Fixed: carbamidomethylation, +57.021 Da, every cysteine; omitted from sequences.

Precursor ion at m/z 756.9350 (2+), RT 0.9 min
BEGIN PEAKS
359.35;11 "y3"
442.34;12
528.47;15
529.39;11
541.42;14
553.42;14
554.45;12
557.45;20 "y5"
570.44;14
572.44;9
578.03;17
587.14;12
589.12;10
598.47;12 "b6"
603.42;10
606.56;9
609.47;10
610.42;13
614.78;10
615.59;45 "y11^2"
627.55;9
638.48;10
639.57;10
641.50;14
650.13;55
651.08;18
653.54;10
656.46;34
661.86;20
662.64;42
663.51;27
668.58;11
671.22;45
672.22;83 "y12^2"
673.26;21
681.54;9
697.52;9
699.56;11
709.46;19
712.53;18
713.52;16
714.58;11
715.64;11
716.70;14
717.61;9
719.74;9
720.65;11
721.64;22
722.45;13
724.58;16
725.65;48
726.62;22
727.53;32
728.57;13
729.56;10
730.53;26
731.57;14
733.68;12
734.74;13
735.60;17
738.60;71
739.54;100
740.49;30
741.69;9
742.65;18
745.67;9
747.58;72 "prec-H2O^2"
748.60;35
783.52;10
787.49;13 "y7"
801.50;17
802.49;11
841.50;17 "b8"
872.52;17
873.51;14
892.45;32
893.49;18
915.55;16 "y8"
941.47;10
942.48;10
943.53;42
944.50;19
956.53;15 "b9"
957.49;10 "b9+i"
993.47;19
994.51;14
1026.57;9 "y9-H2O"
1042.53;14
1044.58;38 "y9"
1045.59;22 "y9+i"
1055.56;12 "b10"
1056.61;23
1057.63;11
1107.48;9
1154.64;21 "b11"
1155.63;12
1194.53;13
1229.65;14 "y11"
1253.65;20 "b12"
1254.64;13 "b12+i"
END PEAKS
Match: GLIGKEQDDVVVIK
Estimated confidence: confident, 99%
Modified residues: none
Calculated monoisotopic mass: 1511.8559 Da
Intensity explained: 23%
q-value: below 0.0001
Neutral mass: 1511.855 Da

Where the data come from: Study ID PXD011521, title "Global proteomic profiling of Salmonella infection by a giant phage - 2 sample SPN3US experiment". Protease: trypsin. The mass spectrometer was LTQ Orbitrap Velos. Fragment masses are of low resolution, good to about 0.5 m/z.